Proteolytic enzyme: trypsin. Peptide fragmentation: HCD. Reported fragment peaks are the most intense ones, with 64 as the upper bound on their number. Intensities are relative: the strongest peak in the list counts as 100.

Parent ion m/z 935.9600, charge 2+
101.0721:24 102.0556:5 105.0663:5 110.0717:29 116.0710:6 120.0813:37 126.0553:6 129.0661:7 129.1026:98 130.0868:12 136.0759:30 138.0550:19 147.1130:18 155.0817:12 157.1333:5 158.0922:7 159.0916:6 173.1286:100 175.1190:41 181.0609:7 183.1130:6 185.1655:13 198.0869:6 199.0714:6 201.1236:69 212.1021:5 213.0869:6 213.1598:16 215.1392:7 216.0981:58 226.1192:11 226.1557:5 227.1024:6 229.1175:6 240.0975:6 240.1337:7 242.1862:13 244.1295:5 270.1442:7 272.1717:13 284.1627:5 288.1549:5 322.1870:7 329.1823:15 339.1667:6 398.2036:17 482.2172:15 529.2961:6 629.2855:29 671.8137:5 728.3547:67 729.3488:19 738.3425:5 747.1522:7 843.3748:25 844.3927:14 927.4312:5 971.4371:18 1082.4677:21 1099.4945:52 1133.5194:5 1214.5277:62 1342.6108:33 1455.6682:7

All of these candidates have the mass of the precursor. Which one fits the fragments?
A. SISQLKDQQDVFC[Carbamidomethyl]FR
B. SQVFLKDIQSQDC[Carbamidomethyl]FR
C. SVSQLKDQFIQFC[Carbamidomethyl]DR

Final answer: A, SISQLKDQQDVFC[Carbamidomethyl]FR.

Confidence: 99%
Interpreted peaks: 101.07 = imm(Q), 120.08 = imm(F), 158.09 = y1-NH3, 173.13 = a2, 175.12 = y1, 183.11 = b2-H2O, 198.09 = internal SQ-H2O, 201.12 = b2, 216.10 = internal SQ, 242.19 = internal LK, 244.13 = internal KD, 270.14 = b3-H2O, 288.15 = b3, 322.19 = y2, 329.18 = internal ISQ, 398.20 = b4-H2O, 482.22 = y3, 529.30 = b5, 629.29 = y4, 671.81 = y10 2+, 728.35 = y5, 843.37 = y6, 971.44 = y7, 1082.47 = y8-NH3, 1099.49 = y8, 1214.53 = y9, 1342.61 = y10